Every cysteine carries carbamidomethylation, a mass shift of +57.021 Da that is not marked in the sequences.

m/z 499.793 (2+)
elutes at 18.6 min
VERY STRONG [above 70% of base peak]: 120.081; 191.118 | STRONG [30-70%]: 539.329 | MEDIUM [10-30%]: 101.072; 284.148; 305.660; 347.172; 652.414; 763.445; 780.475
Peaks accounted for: 539.329 y5; 652.414 y6; 780.475 y7; 347.172 b3; 763.445 y7-NH3; 191.118 a2; 101.072 imm Q; 120.081 imm F
Best match: AFQIAAHLK
Posterior probability: 0.90
Alternatives: -
Monoisotopic mass: 997.5709 Da
Share of listed intensity explained: 88%
Bonds covered: 3 of 8
From protein: Isoform 2 of Inhibitor of nuclear factor kappa-B kinase-interacting protein (Ikbip, Q9DBZ1-2)
Protein's organism: Mus musculus

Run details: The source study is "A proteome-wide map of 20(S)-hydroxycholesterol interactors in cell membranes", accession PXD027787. The sample derives from Mus musculus. Sample conditions: strain: NIH3T3; material: cell lysate; extract: biotinylated 20(S)-hydroxycholesterol probe pulldown. Proteolytic enzyme: trypsin. The fragments were produced by HCD.